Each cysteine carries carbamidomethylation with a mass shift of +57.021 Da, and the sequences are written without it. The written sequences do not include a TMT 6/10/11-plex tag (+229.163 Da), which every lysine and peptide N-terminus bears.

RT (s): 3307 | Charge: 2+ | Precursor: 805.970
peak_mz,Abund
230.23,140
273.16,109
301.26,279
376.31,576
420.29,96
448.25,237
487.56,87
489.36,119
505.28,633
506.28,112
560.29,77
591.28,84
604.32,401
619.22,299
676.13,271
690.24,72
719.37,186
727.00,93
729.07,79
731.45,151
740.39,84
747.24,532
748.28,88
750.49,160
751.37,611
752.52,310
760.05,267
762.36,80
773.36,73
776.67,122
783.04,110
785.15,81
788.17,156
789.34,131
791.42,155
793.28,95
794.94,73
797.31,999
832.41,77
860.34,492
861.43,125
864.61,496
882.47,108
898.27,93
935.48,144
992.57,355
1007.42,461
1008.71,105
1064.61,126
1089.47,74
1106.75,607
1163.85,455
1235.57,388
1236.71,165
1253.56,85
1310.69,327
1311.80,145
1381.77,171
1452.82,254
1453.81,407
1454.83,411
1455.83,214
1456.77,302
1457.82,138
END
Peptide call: AFGNGALFVEK (99%)
Modifications: only the fixed ones | Calculated mass: 1609.9234 Da | Share of listed intensity explained: 67% | Bonds covered: 9 of 10 | Protein: Pyruvate carboxylase, mitochondrial (PC, P11498) | Protein positions: 227-237 | Species: Homo sapiens | Precursor neutral mass: 1609.925 Da | Peptide ends: one end was not made by the enzyme
Marked peaks: 797.31 parent-H2O²⁺, 505.28 y_2 or b_3, 751.37 y_4, 1106.75 y_8, 376.31 y_1, 747.24 b_6, 864.61 y_5, 860.34 b_7, 1007.42 b_8, 1163.85 y_9, 604.32 y_3, 1235.57 b_10, 992.57 y_7, 1310.69 y_10, 752.52 y_4 13C, 619.22 b_4, 301.26 b_1, 676.13 b_5, 448.25 b_2, 719.37 a_6, 1236.71 b_10 13C, 1311.80 y_10 13C, 935.48 y_6, 861.43 b_7 13C, 273.16 a_1, 420.29 a_2, 748.28 b_6 13C, 591.28 a_4, 832.41 a_7

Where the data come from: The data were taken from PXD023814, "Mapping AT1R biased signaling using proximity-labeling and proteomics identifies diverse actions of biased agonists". The sample was taken from Homo sapiens. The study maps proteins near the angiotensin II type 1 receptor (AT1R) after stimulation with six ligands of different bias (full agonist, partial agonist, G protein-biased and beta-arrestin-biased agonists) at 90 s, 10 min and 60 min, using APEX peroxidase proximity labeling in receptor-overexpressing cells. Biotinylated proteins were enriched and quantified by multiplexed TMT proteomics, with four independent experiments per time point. The sample: material: cells (streptavidin-enriched proximity-labeled proteins); genotype: doxycycline-inducible AT1R-APEX overexpression; extract: biotin-streptavidin enrichment; method: TMT multiplexed labeling, Orbitrap. Digestion: trypsin. Spectra were acquired by CID fragmentation. Fragment tolerance: 0.5 m/z.